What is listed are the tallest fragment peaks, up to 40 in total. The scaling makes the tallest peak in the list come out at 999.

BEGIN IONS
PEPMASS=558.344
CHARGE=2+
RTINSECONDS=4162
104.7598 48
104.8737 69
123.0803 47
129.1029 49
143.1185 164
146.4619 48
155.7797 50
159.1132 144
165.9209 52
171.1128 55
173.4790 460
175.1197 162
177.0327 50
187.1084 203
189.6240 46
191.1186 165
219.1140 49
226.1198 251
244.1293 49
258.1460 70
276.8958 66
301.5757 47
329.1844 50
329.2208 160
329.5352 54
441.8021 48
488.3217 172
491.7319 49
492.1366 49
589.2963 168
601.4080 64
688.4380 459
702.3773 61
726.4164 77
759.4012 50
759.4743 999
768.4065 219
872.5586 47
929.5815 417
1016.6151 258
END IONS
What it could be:
1. VSGIASLTVLR (99%)
Monoisotopic mass: 1114.6710 Da
Explained intensity: 62%
Cleavages seen: 8 of 10
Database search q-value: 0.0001
Protein: Iron-sulfur cluster-binding protein (DVU_2544, Q728Q9)
Protein positions: 215-225
Residues the ladder does not order: T8-L10
Annotation: internal-GI-CO at 143.1185, a2 at 159.1132, internal-GI at 171.1128, y1 at 175.1197, b2 at 187.1084, b3-H2O at 226.1198, b3 at 244.1293, internal-SGI at 258.1460, internal-SGIA at 329.1844, y4 at 488.3217, y5 at 601.4080, y6 at 688.4380, y7 at 759.4743, y8 at 872.5586, y9 at 929.5815, y10 at 1016.6151

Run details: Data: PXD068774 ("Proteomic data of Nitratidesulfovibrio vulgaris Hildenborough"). The sample originates from Nitratidesulfovibrio vulgaris str. Hildenborough. Experimental condition: strain: Hildenborough DSM 644; material: whole cell pellet; treatment: no sulfamethoxazole; dose: 0 µM; medium: hydrogen, acetate, sulfate; time: day 31, late stationary phase; extract: tryptic digest of crude extract. The enzyme used for digestion was trypsin. Instrument: Orbitrap Fusion (fragmentation by HCD).